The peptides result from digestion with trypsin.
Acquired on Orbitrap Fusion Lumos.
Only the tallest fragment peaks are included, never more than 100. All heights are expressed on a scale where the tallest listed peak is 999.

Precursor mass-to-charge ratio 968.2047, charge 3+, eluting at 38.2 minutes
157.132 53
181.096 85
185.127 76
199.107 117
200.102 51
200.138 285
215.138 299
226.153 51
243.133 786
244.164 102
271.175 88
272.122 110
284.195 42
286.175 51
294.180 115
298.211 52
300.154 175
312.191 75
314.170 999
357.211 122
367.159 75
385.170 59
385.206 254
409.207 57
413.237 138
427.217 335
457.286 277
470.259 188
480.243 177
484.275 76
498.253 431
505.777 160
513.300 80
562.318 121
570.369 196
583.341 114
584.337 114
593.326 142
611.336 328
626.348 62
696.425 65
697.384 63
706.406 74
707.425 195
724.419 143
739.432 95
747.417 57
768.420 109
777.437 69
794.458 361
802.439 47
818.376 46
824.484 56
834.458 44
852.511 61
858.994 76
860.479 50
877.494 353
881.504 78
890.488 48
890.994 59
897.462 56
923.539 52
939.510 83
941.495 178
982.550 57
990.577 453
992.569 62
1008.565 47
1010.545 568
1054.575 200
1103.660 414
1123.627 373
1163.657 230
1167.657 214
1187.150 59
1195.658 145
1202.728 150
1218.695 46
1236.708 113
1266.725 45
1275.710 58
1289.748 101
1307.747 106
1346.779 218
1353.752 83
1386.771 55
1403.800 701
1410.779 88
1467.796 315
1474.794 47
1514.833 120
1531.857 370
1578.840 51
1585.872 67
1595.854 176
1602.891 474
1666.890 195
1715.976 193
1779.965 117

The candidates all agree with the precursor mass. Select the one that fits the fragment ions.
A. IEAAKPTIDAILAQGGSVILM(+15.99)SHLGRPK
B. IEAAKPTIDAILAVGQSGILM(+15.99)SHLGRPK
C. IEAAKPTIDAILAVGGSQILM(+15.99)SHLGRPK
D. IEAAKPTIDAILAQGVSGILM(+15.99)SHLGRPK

IEAAKPTIDAILAQGGSVILM(+15.99)SHLGRPK, option A. b and y ions matched in the spectrum: 32 for A, 28 for B, 28 for C and 30 for D.

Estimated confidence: very high
Identified fragments:
- 244.164: y2
- 457.286: y4
- 570.369: y5
- 707.425: y6
- 794.458: y7
- 941.495: y8
- 1054.575: y9
- 1167.657: y10
- 584.337: y10(2+)
- 1266.725: y11
- 1353.752: y12
- 1410.779: y13
- 1467.796: y14
- 1595.854: y15
- 1666.890: y16
- 1779.965: y17
- 890.488: y17(2+)
- 982.550: y19(2+)
- 1195.658: y23(2+)
- 243.133: b2
- 314.170: b3
- 385.206: b4
- 513.300: b5
- 824.484: b8
- 939.510: b9
- 470.259: b9(2+)
- 1010.545: b10
- 505.777: b10(2+)
- 1123.627: b11
- 562.318: b11(2+)
- 1236.708: b12
- 1307.747: b13
- 226.153: y2-18
- 777.437: y7-17
- 877.494: y8-64
- 990.577: y9-64
- 1103.660: y10-64
- 1202.728: y11-64
- 1346.779: y13-64
- 697.384: y13-17(2+)
- 1403.800: y14-64
- 1531.857: y15-64
- 1578.840: y15-17
- 1602.891: y16-64
- 1715.976: y17-64
- 1163.657: y23-64(2+)
- 1187.150: y23-17(2+)
- 593.326: b6-17
- 1218.695: b12-18
- 1289.748: b13-18
- 215.138: a2
- 286.175: a3
- 357.211: a4
- 157.132: internal-AI-28
- 181.096: internal-PT-18
- 185.127: internal-AI
- 199.107: internal-PT
- 200.102: internal-AQ
- 200.138: internal-AK
- 271.175: internal-AAK
- 272.122: internal-EAA
- 294.180: internal-PTI-18
- 298.211: internal-AIL
- 300.154: internal-IDA
- 312.191: internal-PTI
- 413.237: internal-IDAI
- 427.217: internal-PTID
- 498.253: internal-PTIDA
- 611.336: internal-PTIDAI
- 890.994: y17(2+) isotope